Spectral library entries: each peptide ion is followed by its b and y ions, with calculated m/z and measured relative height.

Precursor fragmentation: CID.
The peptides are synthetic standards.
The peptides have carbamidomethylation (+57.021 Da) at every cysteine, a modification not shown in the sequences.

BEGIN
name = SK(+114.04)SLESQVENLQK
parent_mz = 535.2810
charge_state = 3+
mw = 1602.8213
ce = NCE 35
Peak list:
275.171 / 6 [y2]
316.174 / 3 [y5++]
330.177 / 17 [b2]
365.708 / 19 [y6++]
373.688 / 9 [b6++]
388.255 / 5 [y3]
417.209 / 3 [b3]
429.738 / 13 [y7++]
437.717 / 41 [b7++]
473.254 / 45 [y8++]
487.251 / 66 [b8++]
502.298 / 22 [y4]
551.772 / 10 [b9++]
594.317 / 4 [y10++]
608.794 / 6 [b10++]
631.341 / 100 [y5]
637.833 / 11 [y11++]
659.336 / 36 [b5]
665.336 / 21 [b11++]
729.365 / 77 [b12++]
730.409 / 68 [y6]
746.368 / 9 [b6]
758.902 / 2 [y12++]
858.468 / 3 [y7]
874.427 / 21 [b7]
945.500 / 1 [y8]
973.495 / 3 [b8]
END

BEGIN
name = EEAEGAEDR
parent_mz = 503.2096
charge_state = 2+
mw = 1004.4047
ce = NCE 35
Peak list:
175.119 / 11 [y1]
245.616 / 3 [y4++]
259.092 / 9 [b2]
274.127 / 3 [y5++]
290.146 / 27 [y2]
338.648 / 13 [y6++]
374.167 / 39 [y7++]
419.188 / 67 [y3]
438.688 / 6 [y8++]
459.172 / 23 [b4]
490.226 / 30 [y4]
516.194 / 6 [b5]
547.247 / 100 [y5]
587.231 / 11 [b6]
676.290 / 24 [y6]
747.327 / 19 [y7]
831.300 / 6 [b8]
876.369 / 14 [y8]
END

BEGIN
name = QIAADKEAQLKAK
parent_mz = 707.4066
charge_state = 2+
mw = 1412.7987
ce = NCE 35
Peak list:
218.150 / 11 [y2]
242.150 / 12 [b2]
313.187 / 2 [b3]
329.716 / 2 [y6++]
346.245 / 3 [y3]
384.224 / 2 [b4]
394.237 / 2 [y7++]
414.217 / 10 [b8++]
458.285 / 6 [y8++]
459.329 / 2 [y4]
478.246 / 2 [b9++]
499.251 / 21 [b5]
515.798 / 4 [y9++]
534.788 / 7 [b10++]
551.317 / 2 [y10++]
586.835 / 58 [y11++]
587.388 / 92 [y5]
598.835 / 100 [b11++]
634.354 / 7 [b12++]
643.377 / 54 [y12++]
658.425 / 4 [y6]
756.389 / 3 [b7]
787.467 / 2 [y7]
827.426 / 9 [b8]
915.562 / 22 [y8]
955.484 / 2 [b9]
1068.568 / 2 [b10]
1101.626 / 1 [y10]
1172.663 / 4 [y11]
1196.663 / 21 [b11]
1267.700 / 19 [b12]
1285.747 / 6 [y12]
END

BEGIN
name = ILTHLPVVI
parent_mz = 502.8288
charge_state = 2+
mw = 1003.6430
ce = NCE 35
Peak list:
227.175 / 12 [b2]
231.170 / 14 [y2]
289.687 / 1 [b5++]
328.223 / 4 [b3]
330.239 / 3 [y3]
338.213 / 2 [b6++]
339.221 / 26 [y6++]
387.747 / 8 [b7++]
389.745 / 18 [y7++]
427.292 / 8 [y4]
437.281 / 100 [b8++]
446.287 / 26 [y8++]
465.282 / 9 [b4]
540.376 / 3 [y5]
578.366 / 6 [b5]
677.434 / 2 [y6]
774.487 / 38 [b7]
778.482 / 20 [y7]
873.556 / 84 [b8]
891.566 / 3 [y8]
END

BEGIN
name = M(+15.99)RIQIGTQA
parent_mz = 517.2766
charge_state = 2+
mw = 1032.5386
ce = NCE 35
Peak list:
218.114 / 19 [y2]
304.144 / 8 [b2]
319.161 / 6 [y3]
329.689 / 6 [b5++]
358.200 / 23 [b6++]
376.183 / 30 [y4]
408.723 / 34 [b7++]
417.228 / 23 [b3]
472.753 / 100 [b8++]
489.267 / 38 [y5]
545.286 / 52 [b4]
617.325 / 7 [y6]
658.370 / 90 [b5]
715.392 / 21 [b6]
730.409 / 8 [y7]
816.440 / 46 [b7]
END

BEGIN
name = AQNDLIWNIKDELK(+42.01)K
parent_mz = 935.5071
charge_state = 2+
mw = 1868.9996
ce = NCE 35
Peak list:
314.146 / 1 [b3]
317.218 / 5 [y2]
429.173 / 6 [b4]
430.302 / 6 [y3]
458.279 / 1 [y7++]
515.301 / 1 [y8++]
542.257 / 6 [b5]
559.345 / 14 [y4]
598.825 / 3 [b10++]
608.340 / 4 [y9++]
655.341 / 12 [b6]
656.338 / 10 [b11++]
674.372 / 17 [y5]
721.424 / 14 [y11++]
778.938 / 4 [y12++]
802.467 / 27 [y6]
835.959 / 15 [y13++]
841.420 / 8 [b7]
862.454 / 4 [b14++]
899.989 / 1 [y14++]
915.551 / 13 [y7]
955.463 / 4 [b8]
1029.594 / 37 [y8]
1068.547 / 11 [b9]
1215.673 / 100 [y9]
1311.669 / 20 [b11]
1328.757 / 30 [y10]
1440.712 / 6 [b12]
1441.841 / 11 [y11]
1553.796 / 10 [b13]
1556.868 / 2 [y12]
1670.911 / 4 [y13]
1723.901 / 3 [b14]
END

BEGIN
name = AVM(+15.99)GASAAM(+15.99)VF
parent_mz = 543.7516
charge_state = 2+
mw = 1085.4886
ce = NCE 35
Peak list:
166.086 / 26 [y1]
265.155 / 28 [y2]
318.148 / 9 [b3]
375.170 / 2 [b4]
412.190 / 61 [y3]
446.207 / 86 [b5]
483.227 / 24 [y4]
533.239 / 19 [b6]
554.264 / 11 [y5]
604.276 / 20 [b7]
641.296 / 92 [y6]
675.313 / 24 [b8]
712.333 / 1 [y7]
769.355 / 8 [y8]
822.348 / 78 [b9]
916.390 / 2 [y9]
921.417 / 100 [b10]
END

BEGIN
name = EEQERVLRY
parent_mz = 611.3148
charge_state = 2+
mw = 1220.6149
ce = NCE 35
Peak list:
182.081 / 5 [y1]
259.092 / 2 [b2]
338.182 / 7 [y2]
353.722 / 20 [y5++]
387.151 / 2 [b3]
418.243 / 5 [y6++]
451.266 / 8 [y3]
482.272 / 41 [y7++]
516.194 / 5 [b4]
520.778 / 100 [b8++]
546.793 / 48 [y8++]
550.335 / 16 [y4]
672.295 / 7 [b5]
706.436 / 5 [y5]
771.363 / 2 [b6]
884.447 / 8 [b7]
1040.548 / 5 [b8]
END